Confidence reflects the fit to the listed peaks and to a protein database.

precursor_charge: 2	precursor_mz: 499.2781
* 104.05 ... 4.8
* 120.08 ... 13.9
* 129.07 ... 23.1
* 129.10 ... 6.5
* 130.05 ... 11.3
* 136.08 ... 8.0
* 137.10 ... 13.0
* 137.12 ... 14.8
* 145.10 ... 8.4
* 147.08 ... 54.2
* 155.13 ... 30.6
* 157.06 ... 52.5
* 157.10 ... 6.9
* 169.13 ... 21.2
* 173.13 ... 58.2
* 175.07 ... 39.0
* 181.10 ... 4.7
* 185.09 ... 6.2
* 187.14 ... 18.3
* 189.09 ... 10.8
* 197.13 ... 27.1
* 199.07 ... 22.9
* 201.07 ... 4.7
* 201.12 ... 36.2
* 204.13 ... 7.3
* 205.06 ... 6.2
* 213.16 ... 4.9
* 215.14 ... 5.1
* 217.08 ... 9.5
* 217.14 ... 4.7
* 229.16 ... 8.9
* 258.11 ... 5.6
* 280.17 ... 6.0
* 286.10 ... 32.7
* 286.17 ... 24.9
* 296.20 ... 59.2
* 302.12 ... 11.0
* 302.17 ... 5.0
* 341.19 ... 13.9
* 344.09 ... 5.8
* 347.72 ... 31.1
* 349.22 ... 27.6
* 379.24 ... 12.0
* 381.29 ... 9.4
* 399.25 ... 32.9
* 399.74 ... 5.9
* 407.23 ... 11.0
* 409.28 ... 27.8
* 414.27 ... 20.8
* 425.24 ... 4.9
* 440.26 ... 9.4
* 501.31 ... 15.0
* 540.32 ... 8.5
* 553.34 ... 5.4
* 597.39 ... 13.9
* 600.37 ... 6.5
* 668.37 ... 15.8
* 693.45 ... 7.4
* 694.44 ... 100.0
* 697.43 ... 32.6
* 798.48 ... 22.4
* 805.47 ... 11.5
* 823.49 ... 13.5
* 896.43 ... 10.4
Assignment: SSEPVVIMK[Label:13C(6)15N(2)] [very strong]
Elemental formula: C37[13C]6H76N8[15N]2O14S
Theoretical neutral mass: 996.5405 Da
Backbone bonds with an ion: 6 of 8
Species: Homo sapiens
Observed mass: 996.542 Da
Marked peaks:
y1	155.13
y2	286.17
y3	399.25
y5	597.39
y6	694.44
y6(2+)	347.72
y7	823.49
b2	175.07
y1-18	137.12
y7-18	805.47
b2-18	157.06
b3-18	286.10
a2	147.08
int. PVV	296.20
int. PVVI	409.28
int. EPVV	425.24
int. PVVIM	540.32
imm(M)	104.05

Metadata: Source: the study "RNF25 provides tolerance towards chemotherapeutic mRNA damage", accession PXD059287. The origin of the sample is Homo sapiens. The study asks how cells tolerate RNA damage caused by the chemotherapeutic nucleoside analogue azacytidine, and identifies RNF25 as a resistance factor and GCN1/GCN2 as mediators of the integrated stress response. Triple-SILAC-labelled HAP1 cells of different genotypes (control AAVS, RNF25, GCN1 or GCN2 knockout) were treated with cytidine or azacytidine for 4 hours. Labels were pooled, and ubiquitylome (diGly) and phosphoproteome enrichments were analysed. The sample: strain: HAP1; material: cells; dose: 5 µM; time: 4 hours; extract: diGly (ubiquitin remnant) peptide enrichment. Proteolytic enzyme: trypsin. Tandem mass spectra were obtained on Q Exactive Plus by means of HCD fragmentation.